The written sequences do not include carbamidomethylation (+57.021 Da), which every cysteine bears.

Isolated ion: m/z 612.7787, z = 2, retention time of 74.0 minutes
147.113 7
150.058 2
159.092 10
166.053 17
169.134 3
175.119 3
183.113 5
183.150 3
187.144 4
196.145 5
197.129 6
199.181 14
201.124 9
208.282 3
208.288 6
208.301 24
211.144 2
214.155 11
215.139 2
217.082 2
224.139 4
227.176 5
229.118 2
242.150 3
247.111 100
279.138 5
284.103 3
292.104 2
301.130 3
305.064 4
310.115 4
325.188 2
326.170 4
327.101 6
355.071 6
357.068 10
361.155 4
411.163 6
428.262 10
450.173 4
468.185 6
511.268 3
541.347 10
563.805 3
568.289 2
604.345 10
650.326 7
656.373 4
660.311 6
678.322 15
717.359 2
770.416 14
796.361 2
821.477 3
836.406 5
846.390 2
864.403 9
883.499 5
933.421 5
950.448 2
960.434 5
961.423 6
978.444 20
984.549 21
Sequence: GDHTGPIWNPM
Confidence: high, 99%
Chemical formula: C54H77N15O16S; Calculated monoisotopic mass: 1223.5393 Da; Backbone bonds with an ion: 7 of 10; Source protein: Peptidoglycan recognition protein 1 (Pglyrp1, O88593); Organism: Mus musculus; Cleavage: one end was not made by the enzyme; Order not fixed by the main ion series: G1-H3, P6-I7
Annotation:
247.111 → y2
978.444 → b9
678.322 → b7
159.092 → immonium W
864.403 → b8
650.326 → a7
411.163 → b4
961.423 → b9-NH3
468.185 → b5
960.434 → b9-H2O
836.406 → a8
450.173 → b5-H2O
361.155 → y3
310.115 → b3
511.268 → internal PIWN
301.130 → internal WN
183.150 → internal PI-CO
150.058 → y1
950.448 → a9
846.390 → b8-H2O
211.144 → internal PI
292.104 → b3-H2O

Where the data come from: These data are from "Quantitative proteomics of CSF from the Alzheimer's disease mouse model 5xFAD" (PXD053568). Source species: Mus musculus. Conditions of this sample: material: cerebrospinal fluid. The protease used was trypsin. How were the spectra acquired? On Q Exactive HF, using HCD.